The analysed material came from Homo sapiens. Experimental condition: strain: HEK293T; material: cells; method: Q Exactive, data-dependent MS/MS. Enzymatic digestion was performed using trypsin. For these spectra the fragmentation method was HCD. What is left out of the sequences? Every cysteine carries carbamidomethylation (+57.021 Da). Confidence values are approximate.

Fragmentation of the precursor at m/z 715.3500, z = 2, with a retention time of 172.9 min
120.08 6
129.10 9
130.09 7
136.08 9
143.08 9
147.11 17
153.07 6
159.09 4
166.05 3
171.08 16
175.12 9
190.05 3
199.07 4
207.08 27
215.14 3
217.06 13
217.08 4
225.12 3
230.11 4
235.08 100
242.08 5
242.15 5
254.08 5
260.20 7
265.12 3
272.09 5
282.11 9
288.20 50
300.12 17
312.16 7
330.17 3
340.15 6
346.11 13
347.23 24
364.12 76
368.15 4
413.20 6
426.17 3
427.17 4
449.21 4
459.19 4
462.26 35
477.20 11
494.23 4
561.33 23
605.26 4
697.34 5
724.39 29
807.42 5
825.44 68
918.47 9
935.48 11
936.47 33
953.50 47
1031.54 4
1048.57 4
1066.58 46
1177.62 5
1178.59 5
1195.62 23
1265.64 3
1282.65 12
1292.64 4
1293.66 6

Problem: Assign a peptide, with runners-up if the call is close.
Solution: M[Oxidation]SELQTYVDSLK
Confidence: almost certain

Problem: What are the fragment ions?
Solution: 129.10 [y1-H2O], 130.09 [y1-NH3], 136.08 [imm Y], 147.11 [y1], 171.08 [b2-CH4SO], 199.07 [internal-SE-H2O], 207.08 [a2], 217.06 [b2-H2O], 217.08 [internal-SE], 230.11 [internal-QT], 235.08 [b2], 242.15 [internal-LQ], 260.20 [y2], 265.12 [internal-TY], 300.12 [b3-CH4SO], 312.16 [internal-SEL-H2O], 330.17 [internal-SEL], 346.11 [b3-H2O], 347.23 [y3], 364.12 [b3], 413.20 [b4-CH4SO], 449.21 [a4], 459.19 [b4-H2O], 462.26 [y4], 477.20 [b4], 561.33 [y5], 605.26 [b5], 724.39 [y6], 825.44 [y7], 935.48 [y8-H2O], 936.47 [y8-NH3], 953.50 [y8], 1048.57 [y9-H2O], 1066.58 [y9], 1177.62 [y10-H2O], 1178.59 [y10-NH3], 1195.62 [y10], 1282.65 [y11]